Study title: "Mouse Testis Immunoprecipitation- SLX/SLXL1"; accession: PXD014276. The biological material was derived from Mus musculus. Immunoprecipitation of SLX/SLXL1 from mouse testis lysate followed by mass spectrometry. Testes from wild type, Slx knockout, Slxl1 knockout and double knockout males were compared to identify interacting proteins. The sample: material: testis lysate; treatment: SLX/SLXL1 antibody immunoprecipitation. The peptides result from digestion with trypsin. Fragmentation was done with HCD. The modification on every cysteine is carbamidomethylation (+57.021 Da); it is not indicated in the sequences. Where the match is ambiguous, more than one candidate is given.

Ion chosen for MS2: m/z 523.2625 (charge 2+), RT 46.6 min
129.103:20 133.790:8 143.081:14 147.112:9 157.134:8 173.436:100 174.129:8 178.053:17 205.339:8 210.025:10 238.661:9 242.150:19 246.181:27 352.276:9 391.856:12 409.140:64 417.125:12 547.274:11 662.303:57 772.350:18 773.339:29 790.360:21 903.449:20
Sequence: AALQDADDVK
Estimated confidence: 99%
Modifications: none
Calculated mass: 1044.5088 Da
Explained intensity: 50%
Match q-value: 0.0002
Stretches of unproven order: A6-D8
Assignments: 662.303: y6 | 773.339: y7-NH3 | 246.181: y2 | 790.360: y7 | 903.449: y8 | 129.103: y1-H2O | 242.150: internal-LQ | 772.350: y7-H2O | 143.081: b2 | 417.125: internal-DADD | 547.274: y5 | 147.112: y1